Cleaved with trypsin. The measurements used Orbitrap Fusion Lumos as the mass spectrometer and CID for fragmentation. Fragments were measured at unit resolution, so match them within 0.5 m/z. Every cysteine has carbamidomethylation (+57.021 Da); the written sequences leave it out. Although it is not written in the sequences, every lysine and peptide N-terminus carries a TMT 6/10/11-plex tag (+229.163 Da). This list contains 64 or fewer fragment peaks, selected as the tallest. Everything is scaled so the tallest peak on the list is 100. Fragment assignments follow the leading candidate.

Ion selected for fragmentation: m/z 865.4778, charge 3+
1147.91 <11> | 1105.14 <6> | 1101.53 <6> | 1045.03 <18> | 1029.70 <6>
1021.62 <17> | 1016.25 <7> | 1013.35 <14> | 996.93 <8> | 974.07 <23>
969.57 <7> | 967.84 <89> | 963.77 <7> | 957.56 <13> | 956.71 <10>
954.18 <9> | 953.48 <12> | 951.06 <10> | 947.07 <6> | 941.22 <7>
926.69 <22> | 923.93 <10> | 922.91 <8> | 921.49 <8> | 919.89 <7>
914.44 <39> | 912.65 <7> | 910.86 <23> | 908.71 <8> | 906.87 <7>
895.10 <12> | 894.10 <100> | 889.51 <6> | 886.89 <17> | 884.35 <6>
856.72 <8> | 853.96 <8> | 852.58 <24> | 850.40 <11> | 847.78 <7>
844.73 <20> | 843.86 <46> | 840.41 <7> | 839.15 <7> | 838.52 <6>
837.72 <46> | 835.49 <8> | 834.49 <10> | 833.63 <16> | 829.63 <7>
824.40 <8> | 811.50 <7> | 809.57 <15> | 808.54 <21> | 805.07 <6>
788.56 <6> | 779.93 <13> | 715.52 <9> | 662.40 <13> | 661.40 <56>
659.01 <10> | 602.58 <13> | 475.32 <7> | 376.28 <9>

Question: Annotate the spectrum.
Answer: y1 at 376.28; y4 at 661.40; y5 at 808.54; y6 at 921.49; b6++ at 602.58; b7++ at 659.01; b8++ at 715.52; b9++ at 779.93; b10++ at 837.72; b11++ at 894.10; b12++ at 967.84; b13++ at 1016.25; y4 isotope at 662.40

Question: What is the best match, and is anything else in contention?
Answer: KNEEEDIIEDLFPTSK
Match confidence: very strong, 99%

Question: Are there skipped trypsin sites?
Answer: After K1; 1 in total.

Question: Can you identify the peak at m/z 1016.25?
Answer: m/z 1016.25 represents b13++, namely the first 13 residues (KNEEEDIIEDLFP), charge 2+.